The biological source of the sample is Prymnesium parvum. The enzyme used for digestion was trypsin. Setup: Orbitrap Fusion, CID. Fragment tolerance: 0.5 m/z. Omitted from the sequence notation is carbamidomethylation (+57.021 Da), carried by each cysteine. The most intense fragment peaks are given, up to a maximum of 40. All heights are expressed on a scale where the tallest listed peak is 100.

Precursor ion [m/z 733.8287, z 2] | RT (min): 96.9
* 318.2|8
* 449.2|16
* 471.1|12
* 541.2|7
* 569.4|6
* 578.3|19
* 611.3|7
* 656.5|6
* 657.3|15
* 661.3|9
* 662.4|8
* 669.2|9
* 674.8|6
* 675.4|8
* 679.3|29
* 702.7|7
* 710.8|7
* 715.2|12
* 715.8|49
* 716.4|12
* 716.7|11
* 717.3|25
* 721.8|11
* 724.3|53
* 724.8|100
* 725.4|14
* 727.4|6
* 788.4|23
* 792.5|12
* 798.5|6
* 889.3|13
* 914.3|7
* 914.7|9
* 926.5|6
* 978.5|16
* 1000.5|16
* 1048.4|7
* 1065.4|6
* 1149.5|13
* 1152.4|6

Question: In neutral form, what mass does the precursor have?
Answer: Multiplying (m/z − 1.00728) by 2 gives a neutral mass of 1465.643 Da.

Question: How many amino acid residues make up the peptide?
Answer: The peptide has 13 residues.

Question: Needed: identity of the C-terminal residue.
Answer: K = lysine.

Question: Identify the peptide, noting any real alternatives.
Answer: (ac)-ANSSSWLTEMNGK - firm, 99%

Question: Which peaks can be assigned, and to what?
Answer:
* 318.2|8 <y3>
* 449.2|16 <y4>
* 471.1|12 <b5-H2O>
* 541.2|7 <unknown>
* 569.4|6 <unknown>
* 578.3|19 <y5>
* 611.3|7 <y11-H2O++>
* 656.5|6 <unknown>
* 657.3|15 <b6-H2O>
* 661.3|9 <y6-H2O>
* 662.4|8 <unknown>
* 669.2|9 <unknown>
* 674.8|6 <unknown>
* 675.4|8 <b6>
* 679.3|29 <y6>
* 702.7|7 <unknown>
* 710.8|7 <unknown>
* 715.2|12 <unknown>
* 715.8|49 <unknown>
* 716.4|12 <unknown>
* 716.7|11 <unknown>
* 717.3|25 <unknown>
* 721.8|11 <unknown>
* 724.3|53 <unknown>
* 724.8|100 <precursor-H2O++>
* 725.4|14 <unknown>
* 727.4|6 <unknown>
* 788.4|23 <b7>
* 792.5|12 <y7>
* 798.5|6 <unknown>
* 889.3|13 <b8>
* 914.3|7 <unknown>
* 914.7|9 <unknown>
* 926.5|6 <unknown>
* 978.5|16 <y8>
* 1000.5|16 <b9-H2O>
* 1048.4|7 <y9-NH3>
* 1065.4|6 <y9>
* 1149.5|13 <b10>
* 1152.4|6 <unknown>

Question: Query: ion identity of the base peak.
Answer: At m/z 724.8: precursor-H2O++, corresponding to the whole peptide after loss of water.

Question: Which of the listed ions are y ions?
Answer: y3, y4, y5, y6, y7, y8 and y9.